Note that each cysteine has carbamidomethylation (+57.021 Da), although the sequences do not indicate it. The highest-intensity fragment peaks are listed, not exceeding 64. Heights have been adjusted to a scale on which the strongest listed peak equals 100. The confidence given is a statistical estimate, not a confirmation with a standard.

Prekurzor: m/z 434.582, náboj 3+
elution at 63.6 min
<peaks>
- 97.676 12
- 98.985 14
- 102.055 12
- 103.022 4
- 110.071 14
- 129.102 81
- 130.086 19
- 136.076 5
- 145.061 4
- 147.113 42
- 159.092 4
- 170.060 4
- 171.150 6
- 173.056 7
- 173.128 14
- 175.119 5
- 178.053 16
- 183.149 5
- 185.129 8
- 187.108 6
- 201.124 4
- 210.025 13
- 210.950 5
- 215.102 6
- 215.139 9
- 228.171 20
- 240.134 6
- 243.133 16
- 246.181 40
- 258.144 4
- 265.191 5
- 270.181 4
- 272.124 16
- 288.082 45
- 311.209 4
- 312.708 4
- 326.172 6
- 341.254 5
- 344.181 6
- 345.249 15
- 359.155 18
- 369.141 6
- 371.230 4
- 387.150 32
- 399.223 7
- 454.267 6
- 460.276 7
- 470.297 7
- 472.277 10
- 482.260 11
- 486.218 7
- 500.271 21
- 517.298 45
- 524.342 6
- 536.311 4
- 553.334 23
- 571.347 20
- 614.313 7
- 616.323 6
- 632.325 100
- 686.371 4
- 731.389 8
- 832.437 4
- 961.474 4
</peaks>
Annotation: 147.11 -> y1; 246.18 -> y2; 345.25 -> y3; 173.13 -> y3++; 460.28 -> y4; 517.30 -> y5; 632.33 -> y6; 731.39 -> y7; 832.44 -> y8; 961.47 -> y9; 228.17 -> b2; 341.25 -> b3; 470.30 -> b4; 571.35 -> b5; 129.10 -> y1-H2O; 130.09 -> y1-NH3; 500.27 -> y5-NH3; 614.31 -> y6-H2O; 553.33 -> b5-H2O; 145.06 -> internal DG-CO; 173.06 -> internal DG; 187.11 -> internal VD-CO; 201.12 -> internal TV; 215.10 -> internal VD; 215.14 -> internal IE-CO; 243.13 -> internal IE; 272.12 -> internal VDG; 288.08 -> internal DGD; 326.17 -> internal IET-H2O; 344.18 -> internal IET; 371.23 -> internal KIE; 387.15 -> internal VDGD; 472.28 -> internal KIET; 102.06 -> Imm-E
Best match: VKIETVDGDVVK
Est. probability: 0.99
Molecular formula: C57H100N14O20 | Monoisotopic mass: 1300.7238 Da | Share of listed intensity explained: 76% | Bonds covered: 10 of 11 | Source protein: Uncharacterized protein (LtaPh_2005600, A0A640KEI6) | Protein positions: 37-48 | Taxon: Leishmania tarentolae

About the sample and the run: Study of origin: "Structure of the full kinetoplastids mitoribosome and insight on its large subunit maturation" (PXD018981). The study's record names Leishmania tarentolae and Trypanosoma cruzi cruzi. The proteins underwent trypsin digestion. The instrument in this experiment was Q Exactive; ions were fragmented by HCD.